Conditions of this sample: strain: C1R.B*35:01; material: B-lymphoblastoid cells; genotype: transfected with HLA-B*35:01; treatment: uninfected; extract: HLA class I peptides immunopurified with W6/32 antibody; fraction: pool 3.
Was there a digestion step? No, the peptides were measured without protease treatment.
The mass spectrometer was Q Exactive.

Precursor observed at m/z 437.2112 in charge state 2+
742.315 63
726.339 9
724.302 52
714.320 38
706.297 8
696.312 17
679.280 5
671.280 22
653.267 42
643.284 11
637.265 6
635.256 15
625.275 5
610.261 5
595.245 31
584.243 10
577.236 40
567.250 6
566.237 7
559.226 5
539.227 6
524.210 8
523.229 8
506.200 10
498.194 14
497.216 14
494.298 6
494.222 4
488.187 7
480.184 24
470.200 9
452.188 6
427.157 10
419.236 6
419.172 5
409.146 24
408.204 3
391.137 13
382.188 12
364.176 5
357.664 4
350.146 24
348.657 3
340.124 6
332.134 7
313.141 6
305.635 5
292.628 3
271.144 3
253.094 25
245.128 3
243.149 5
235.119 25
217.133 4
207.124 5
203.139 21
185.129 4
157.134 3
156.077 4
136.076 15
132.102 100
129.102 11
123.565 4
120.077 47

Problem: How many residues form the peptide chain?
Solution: Number of residues: 8.

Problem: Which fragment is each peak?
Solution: y1 132.102, y2-H2O 185.129, y2 203.139, a2 217.133, b2 245.128, b5²⁺ 292.628, internal HDS 340.124, internal PHD 350.146, b3-H2O 364.176, b3 382.188, internal HDSS 427.157, b4 497.216, internal PHDSS 524.210, b5-H2O 566.237, b5 584.243, internal PHDSSA 595.245, a6 643.284, b6-H2O 653.267, b6 671.280, a7 714.320, b7-H2O 724.302, y7 726.339, b7 742.315

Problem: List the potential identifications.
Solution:
1) FPHDSSAL: firm, 99%

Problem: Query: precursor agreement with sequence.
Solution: The m/z should be 437.2087 in theory, so the error is +5.7 ppm.

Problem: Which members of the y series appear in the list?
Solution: y1, y2 and y7.

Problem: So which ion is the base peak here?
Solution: At m/z 132.102: y1, corresponding to the last residue (L), charge 1+.